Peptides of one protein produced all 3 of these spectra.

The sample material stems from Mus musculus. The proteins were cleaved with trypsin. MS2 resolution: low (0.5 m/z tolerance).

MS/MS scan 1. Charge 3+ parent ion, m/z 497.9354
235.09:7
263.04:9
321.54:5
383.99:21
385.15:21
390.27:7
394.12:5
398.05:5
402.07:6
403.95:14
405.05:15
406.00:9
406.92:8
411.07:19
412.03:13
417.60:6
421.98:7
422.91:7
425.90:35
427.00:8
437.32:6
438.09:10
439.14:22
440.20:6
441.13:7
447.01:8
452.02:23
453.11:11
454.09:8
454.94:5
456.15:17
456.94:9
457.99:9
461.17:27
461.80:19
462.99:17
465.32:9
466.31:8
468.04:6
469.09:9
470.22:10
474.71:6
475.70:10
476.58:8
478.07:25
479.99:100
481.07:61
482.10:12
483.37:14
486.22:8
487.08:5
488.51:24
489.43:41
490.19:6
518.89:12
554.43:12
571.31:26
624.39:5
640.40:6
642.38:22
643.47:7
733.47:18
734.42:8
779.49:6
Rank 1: SHNVIEVAADAPLR (confident)
Peaks accounted for: 385.15: y3, 390.27: b7^2+, 425.90: b8^2+, 438.09: b4, 456.15: y4, 461.17: b9^2+, 469.09: y13^3+, 518.89: b10^2+ or y10-H2O^2+, 554.43: b11^2+, 571.31: y5, 624.39: y6-H2O, 642.38: y6, 643.47: y6 M+1, 779.49: b7

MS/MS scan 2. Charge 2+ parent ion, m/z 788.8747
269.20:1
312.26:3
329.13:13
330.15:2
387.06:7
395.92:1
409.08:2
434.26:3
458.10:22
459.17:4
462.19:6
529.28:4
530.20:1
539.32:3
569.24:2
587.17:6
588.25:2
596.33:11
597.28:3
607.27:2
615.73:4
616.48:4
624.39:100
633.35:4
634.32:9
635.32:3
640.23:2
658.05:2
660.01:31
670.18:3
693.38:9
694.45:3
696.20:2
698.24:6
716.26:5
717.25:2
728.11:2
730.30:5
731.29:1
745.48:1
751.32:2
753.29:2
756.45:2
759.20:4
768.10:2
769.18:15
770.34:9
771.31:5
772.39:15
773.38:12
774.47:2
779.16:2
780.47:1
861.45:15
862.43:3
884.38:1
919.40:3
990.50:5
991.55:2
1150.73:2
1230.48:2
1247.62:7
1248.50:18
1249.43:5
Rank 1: EEAPC(+57.02)EAPPGPLPGR (confident)
Peaks accounted for: 329.13: y3, 539.32: y5, 569.24: b5-H2O, 587.17: b5, 588.25: b5 M+1, 596.33: y6, 597.28: y6 M+1, 624.39: y12^2+, 660.01: y13^2+, 693.38: y7, 694.45: y7 M+1, 698.24: b6-H2O, 716.26: b6, 717.25: b6 M+1, 769.18: b7-H2O, 770.34: b7-H2O M+1, 772.39: y8-H2O, 861.45: y9, 862.43: y9 M+1, 990.50: y10, 991.55: y10 M+1, 1247.62: y12, 1248.50: b12, 1249.43: b12 M+1

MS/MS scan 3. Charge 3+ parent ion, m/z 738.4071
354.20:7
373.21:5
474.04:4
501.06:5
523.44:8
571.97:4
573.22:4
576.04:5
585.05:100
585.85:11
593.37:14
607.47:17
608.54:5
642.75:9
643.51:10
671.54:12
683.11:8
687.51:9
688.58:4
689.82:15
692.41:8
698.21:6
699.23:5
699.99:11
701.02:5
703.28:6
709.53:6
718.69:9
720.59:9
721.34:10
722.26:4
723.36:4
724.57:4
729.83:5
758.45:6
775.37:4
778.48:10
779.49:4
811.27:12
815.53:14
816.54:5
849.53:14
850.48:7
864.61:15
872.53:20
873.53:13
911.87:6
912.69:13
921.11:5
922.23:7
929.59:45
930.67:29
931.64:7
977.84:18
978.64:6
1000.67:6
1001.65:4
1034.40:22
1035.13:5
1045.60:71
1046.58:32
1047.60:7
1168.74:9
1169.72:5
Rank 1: GAPQPAAGGAAPVPAAGGGANSLLLK (confident)
Peaks accounted for: 354.20: b4, 523.44: b13^2+, 571.97: b14^2+, 585.05: y13^2+, 593.37: b7, 607.47: b15^2+, 642.75: b16^2+, 671.54: b17^2+, 683.11: y15^2+, 687.51: y6, 688.58: y6 M+1, 699.99: b18^2+, 718.69: y16^2+, 758.45: y7, 778.48: b10, 779.49: b10 M+1, 811.27: y19^2+, 815.53: y8, 816.54: y8 M+1, 849.53: b11, 850.48: b11 M+1, 864.61: b22^2+, 872.53: y9, 873.53: y9 M+1, 921.11: b23^2+, 929.59: y10, 977.84: b24^2+, 1000.67: y11, 1001.65: y11 M+1, 1034.40: b25^2+ or y24-H2O^2+, 1045.60: b13, 1046.58: b13 M+1, 1168.74: y13, 1169.72: y13 M+1

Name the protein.
PH domain leucine-rich repeat-containing protein phosphatase 1 (Phlpp1, Q8CHE4).